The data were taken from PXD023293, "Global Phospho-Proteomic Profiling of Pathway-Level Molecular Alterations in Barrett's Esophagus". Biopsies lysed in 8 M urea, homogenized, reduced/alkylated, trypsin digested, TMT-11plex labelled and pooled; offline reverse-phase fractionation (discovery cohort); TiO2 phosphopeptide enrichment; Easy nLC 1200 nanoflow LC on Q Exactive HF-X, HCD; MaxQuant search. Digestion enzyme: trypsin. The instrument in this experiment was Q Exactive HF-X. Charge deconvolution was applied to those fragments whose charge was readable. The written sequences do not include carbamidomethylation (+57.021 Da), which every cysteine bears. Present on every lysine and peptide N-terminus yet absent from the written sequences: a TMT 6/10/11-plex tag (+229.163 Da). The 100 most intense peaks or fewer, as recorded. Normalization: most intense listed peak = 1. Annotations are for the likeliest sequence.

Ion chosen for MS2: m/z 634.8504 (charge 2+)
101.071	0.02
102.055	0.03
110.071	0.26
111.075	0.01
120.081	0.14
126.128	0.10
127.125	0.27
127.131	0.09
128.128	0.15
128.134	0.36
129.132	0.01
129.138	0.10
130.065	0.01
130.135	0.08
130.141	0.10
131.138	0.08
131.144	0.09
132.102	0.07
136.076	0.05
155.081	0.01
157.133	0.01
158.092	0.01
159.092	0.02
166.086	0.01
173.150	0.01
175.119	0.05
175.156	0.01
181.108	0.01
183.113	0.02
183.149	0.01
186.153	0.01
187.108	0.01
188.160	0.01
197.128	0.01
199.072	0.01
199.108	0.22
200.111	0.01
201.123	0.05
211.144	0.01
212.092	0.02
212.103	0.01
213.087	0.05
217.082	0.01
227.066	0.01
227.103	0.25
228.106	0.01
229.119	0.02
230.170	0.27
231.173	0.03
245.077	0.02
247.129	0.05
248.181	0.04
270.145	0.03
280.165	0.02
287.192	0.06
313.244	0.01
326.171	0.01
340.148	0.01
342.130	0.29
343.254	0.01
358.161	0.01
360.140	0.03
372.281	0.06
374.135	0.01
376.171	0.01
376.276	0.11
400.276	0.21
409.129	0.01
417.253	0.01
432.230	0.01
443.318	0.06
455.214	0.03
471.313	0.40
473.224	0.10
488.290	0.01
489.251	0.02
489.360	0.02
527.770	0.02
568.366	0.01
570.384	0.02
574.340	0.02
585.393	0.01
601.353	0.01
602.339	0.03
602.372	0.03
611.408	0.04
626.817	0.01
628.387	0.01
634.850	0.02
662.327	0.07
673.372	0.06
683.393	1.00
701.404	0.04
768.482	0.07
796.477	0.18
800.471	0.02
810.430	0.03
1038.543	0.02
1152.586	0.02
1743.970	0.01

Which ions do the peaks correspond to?
132.102 [y1+], 247.129 [y2+], 376.171 [y3+], 473.224 [y4+], 287.192 [b1+], 400.276 [b2+], 471.313 [b3+], 568.366 [b4+], 683.393 [b5+], 796.477 [b6+], 229.119 [y2-H2O+], 358.161 [y3-H2O+], 455.214 [y4-H2O+], 372.281 [a2+], 443.318 [a3+], 768.482 [a6+], 634.850 [precursor++], 183.149 [internal LP-CO], 199.108 [internal PE-CO], 211.144 [internal LP], 213.087 [internal PD], 217.082 [internal ED-CO], 227.066 [internal ED-H2O], 227.103 [internal PE], 245.077 [internal ED], 326.171 [internal PDL], 342.130 [internal PED], 102.055 [immonium E], 230.170 [tag ion], 126.128 [reporter ion], 127.125 [reporter ion], 127.131 [reporter ion], 128.128 [reporter ion], 128.134 [reporter ion], 129.132 [reporter ion], 129.138 [reporter ion], 130.135 [reporter ion], 130.141 [reporter ion], 131.138 [reporter ion], 131.144 [reporter ion], 200.111 [internal PE-CO iso1], 228.106 [internal PE iso1], 231.173 [tag ion iso1]

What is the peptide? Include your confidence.
GLAPDLPEDL
Probability correct: 99%